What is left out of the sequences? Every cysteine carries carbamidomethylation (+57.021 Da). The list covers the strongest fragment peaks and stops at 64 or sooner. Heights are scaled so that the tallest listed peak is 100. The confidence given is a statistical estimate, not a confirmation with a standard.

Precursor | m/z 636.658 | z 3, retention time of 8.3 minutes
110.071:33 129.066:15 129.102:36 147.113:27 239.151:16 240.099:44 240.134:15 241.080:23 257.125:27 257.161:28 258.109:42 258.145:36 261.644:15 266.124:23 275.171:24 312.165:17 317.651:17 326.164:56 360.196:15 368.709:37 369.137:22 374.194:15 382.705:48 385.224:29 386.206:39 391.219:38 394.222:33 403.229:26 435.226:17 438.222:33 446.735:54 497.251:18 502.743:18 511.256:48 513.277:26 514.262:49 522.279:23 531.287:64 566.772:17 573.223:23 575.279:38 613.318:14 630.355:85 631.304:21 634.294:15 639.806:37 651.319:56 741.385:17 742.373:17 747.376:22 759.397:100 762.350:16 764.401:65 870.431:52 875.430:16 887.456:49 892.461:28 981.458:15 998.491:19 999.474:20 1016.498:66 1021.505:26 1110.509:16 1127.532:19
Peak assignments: [(147.113, "y1 +K"), (275.171, "y2 +Q"), (403.229, "y3 +Q"), (531.287, "y4 +Q"), (630.355, "y5 +V"), (759.397, "y6 +E"), (887.456, "y7 +Q"), (1016.498, "y8 +E"), (257.161, "b2 +KQ"), (394.222, "b3 +H"), (522.279, "b4 +Q"), (261.644, "b4^2"), (651.319, "b5 +E"), (326.164, "b5^2"), (764.401, "b6 +L"), (382.705, "b6^2"), (892.461, "b7 +Q"), (446.735, "b7^2"), (1021.505, "b8 +E"), (511.256, "b8^2"), (575.279, "b9^2 +Q"), (639.806, "b10^2 +E"), (129.102, "y1-H2O"), (258.145, "y2-NH3"), (386.206, "y3-NH3"), (513.277, "y4-H2O"), (514.262, "y4-NH3"), (741.385, "y6-H2O"), (742.373, "y6-NH3"), (870.431, "y7-NH3"), (435.226, "y7-H2O^2"), (998.491, "y8-H2O"), (999.474, "y8-NH3"), (1127.532, "y9-NH3"), (239.151, "b2-H2O"), (240.134, "b2-NH3"), (634.294, "b5-NH3"), (317.651, "b5-NH3^2"), (747.376, "b6-NH3"), (374.194, "b6-NH3^2"), (875.430, "b7-NH3"), (438.222, "b7-NH3^2"), (502.743, "b8-NH3^2"), (566.772, "b9-NH3^2"), (240.099, "internal QE-H2O"), (257.125, "internal QQ"), (258.109, "internal QE"), (266.124, "internal QH"), (110.071, "immonium H")]
Proposed peptide: KQHQELQEQEVQQQK, probability 99%
Mods: none
Formula: C79H130N26O29
Bond coverage: 13 of 14
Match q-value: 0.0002
Taxon: Bos taurus
Stretches of unproven order: K1-Q2

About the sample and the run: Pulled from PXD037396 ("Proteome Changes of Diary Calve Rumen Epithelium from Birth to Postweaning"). Sampled organism(s): Bos taurus. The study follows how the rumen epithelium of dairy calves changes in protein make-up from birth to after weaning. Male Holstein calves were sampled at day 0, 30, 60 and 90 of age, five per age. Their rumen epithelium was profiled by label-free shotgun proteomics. Conditions of this sample: strain: Holstein; material: rumen epithelium. Proteins were cut into peptides with trypsin. Note that the data were acquired on Q Exactive HF with HCD fragmentation.